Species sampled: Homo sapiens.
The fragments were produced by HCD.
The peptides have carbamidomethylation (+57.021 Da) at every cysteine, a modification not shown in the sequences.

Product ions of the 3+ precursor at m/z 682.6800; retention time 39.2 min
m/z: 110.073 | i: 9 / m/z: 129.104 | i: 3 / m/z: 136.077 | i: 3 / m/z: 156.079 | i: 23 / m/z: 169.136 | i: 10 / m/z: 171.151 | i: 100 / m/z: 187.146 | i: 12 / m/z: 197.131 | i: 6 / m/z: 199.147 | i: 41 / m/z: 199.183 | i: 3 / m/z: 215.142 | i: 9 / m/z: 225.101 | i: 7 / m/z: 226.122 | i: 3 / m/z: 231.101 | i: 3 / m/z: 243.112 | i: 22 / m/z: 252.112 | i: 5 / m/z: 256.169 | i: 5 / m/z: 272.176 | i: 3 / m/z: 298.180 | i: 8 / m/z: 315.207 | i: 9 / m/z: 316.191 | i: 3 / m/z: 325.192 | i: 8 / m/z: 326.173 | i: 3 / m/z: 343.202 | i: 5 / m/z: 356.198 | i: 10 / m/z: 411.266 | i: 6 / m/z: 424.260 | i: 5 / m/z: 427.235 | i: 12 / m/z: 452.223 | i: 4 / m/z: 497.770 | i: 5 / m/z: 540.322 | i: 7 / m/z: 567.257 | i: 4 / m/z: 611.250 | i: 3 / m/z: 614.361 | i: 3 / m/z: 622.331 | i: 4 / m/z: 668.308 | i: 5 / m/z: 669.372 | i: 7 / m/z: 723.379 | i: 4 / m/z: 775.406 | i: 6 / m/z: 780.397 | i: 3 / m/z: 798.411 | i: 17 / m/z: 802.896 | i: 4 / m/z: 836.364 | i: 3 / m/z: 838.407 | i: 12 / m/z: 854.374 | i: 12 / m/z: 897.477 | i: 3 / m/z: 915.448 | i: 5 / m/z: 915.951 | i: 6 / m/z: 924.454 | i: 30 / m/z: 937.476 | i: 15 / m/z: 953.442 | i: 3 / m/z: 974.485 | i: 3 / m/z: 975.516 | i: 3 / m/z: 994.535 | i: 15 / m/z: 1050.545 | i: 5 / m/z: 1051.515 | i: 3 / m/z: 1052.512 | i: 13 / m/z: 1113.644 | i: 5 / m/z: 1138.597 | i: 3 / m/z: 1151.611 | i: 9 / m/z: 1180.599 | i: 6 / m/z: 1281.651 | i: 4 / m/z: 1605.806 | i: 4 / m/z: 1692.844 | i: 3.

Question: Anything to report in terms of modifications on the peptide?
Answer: Yes, the peptide bears deamidation on Q7.

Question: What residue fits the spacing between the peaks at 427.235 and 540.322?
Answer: Subtraction gives 113.087, which matches the residue mass of leucine or isoleucine (L/I) (113.084).

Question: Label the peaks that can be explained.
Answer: 156.079 y1, 243.112 y2, 356.198 y3, 427.235 y4, 540.322 y5, 669.372 y6, 798.411 y7, 897.477 y8, 994.535 y9, 497.770 y9++, 1180.599 y11, 1281.651 y12, 802.896 y15++, 924.454 y18++, 199.147 b2, 256.169 b3, 343.202 b4, 1052.512 b11, 225.101 y2-H2O, 780.397 y7-H2O, 915.448 y18-H2O++, 325.192 b4-H2O, 424.260 b5-H2O, 937.476 b19-NH3++, 171.151 a2, 315.207 a4, 169.136 PV-CO internal, 197.131 PV internal, 326.173 EPV internal, 110.073 H immonium, 915.951 y18-H2O++ isotope

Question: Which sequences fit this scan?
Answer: VVGSVGQ[Deamidated]HTGEPVEELALSH (99%)

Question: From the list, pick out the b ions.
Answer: b2, b3, b4 and b11.